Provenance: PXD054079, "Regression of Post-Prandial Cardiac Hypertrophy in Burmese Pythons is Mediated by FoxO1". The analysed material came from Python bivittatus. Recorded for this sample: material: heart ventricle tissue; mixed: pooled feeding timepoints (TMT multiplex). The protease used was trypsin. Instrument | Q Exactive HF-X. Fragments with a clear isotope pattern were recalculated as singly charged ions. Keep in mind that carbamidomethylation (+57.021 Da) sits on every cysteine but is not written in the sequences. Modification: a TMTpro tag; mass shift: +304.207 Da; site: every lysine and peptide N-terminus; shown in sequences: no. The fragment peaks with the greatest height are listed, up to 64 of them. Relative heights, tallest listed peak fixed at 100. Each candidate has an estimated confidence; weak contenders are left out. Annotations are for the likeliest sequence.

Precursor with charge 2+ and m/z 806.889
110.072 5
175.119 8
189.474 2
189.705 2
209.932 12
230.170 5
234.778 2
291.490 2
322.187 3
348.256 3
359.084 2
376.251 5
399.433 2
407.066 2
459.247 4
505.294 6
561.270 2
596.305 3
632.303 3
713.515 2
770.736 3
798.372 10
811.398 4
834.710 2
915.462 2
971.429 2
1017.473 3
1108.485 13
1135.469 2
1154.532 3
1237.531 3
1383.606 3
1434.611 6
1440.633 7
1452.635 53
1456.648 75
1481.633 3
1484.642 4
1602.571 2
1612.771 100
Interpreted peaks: 110.072: Imm-H, 175.119: y1, 322.187: y2, 348.256: a1, 376.251: b1, 459.247: y3, 505.294: b2, 596.305: y4, 798.372: precursor-NH3++, 811.398: y6, 971.429: y7, 1017.473: b6, 1108.485: y8, 1154.532: b7, 1237.531: y9, 1612.771: precursor
Candidate sequences:
* AEHCSQHHFR, 0.99
Modifications: only the fixed ones | Calculated monoisotopic mass: 1611.7649 Da | Share of listed intensity explained: 47% | Backbone bonds with an ion: 8 of 9 | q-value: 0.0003 | Protein's organism: Python bivittatus | Measured neutral mass: 1611.763 Da | Residues the ladder does not order: S5-Q6